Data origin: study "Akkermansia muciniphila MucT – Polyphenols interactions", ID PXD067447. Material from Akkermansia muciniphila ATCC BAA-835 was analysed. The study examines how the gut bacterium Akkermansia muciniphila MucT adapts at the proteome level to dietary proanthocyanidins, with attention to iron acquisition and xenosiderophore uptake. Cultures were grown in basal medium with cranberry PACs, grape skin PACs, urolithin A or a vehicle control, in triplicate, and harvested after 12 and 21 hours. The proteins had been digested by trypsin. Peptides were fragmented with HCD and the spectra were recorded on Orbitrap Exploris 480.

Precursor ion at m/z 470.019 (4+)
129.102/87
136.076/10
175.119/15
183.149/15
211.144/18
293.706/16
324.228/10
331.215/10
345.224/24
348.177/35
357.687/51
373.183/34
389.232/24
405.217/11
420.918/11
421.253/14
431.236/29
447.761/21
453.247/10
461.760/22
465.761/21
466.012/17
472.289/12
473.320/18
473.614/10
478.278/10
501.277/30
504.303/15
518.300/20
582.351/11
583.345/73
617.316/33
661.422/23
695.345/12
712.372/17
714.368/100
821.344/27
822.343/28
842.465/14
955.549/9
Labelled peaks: {"y1": 175.119, "y3": 431.236, "y4": 617.316, "y5": 714.368, "y5^2+": 357.687, "y6": 842.465, "y7": 955.549, "y7^2+": 478.278, "y9^2+": 583.345, "y9^3+": 389.232, "b3": 373.183, "b4": 501.277, "b6": 712.372, "b7^2+": 405.217, "b8^2+": 461.760, "b9^2+": 518.300, "b10^2+": 582.351, "b11^3+": 420.918, "b6-NH3": 695.345, "b6-NH3^2+": 348.177, "b8-NH3^2+": 453.247, "precursor-NH3^4+": 465.761, "internal PL-CO": 183.149, "internal PL": 211.144, "internal PLL": 324.228, "b11^3+ isotope": 421.253, "precursor-NH3^4+ isotope": 466.012}
Top hit: RTDKPNPLLKPWQQR
Reliability: firm, 99%
Mods: none | Molecular formula: C84H137N27O22 | Bond coverage: 10 of 14 | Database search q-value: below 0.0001 | Source protein: Uncharacterized protein (Amuc_0364, B2UMZ7) | Residues the ladder does not order: R1-D3, P5-N6